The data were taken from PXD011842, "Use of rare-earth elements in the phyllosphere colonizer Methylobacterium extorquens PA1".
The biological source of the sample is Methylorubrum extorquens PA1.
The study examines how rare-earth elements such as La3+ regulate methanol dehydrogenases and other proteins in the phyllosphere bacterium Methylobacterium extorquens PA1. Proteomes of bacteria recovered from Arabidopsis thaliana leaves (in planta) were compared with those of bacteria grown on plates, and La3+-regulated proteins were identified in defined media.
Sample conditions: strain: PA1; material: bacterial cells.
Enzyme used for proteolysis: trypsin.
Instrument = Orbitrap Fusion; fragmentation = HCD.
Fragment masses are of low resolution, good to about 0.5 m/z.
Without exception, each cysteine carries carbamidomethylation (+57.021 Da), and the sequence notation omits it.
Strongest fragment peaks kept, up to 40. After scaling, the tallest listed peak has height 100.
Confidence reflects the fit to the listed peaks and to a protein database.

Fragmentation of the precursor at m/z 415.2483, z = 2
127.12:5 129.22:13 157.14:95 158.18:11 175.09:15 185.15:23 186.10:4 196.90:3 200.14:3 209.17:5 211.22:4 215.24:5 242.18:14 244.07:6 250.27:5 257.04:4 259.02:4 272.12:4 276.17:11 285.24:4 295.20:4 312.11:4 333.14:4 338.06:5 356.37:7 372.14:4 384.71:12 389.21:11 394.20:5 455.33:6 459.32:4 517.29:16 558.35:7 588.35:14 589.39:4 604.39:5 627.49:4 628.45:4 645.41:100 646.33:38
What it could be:
  ALGAQITR	99%
PTMs: none | Elemental formula: C35H64N12O11 | Explained intensity: 71% | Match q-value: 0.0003 | Protein: 3-phosphoshikimate 1-carboxyvinyltransferase (aroA, B7KZL6) | Order not fixed by the main ion series: A1-L2
Marked peaks:
127.12 5 n/a
129.22 13 n/a
157.14 95 a2+
158.18 11 n/a
175.09 15 y1+
185.15 23 b2+
186.10 4 n/a
196.90 3 n/a
200.14 3 n/a
209.17 5 n/a
211.22 4 n/a
215.24 5 n/a
242.18 14 b3+
244.07 6 n/a
250.27 5 n/a
257.04 4 n/a
259.02 4 n/a
272.12 4 n/a
276.17 11 y2+
285.24 4 a4+
295.20 4 b4-H2O+
312.11 4 n/a
333.14 4 n/a
338.06 5 n/a
356.37 7 n/a
372.14 4 y3-NH3+
384.71 12 n/a
389.21 11 y3+
394.20 5 n/a
455.33 6 n/a
459.32 4 n/a
517.29 16 y4+
558.35 7 n/a
588.35 14 y5+
589.39 4 y5+ M+1
604.39 5 n/a
627.49 4 n/a
628.45 4 n/a
645.41 100 y6+
646.33 38 y6+ M+1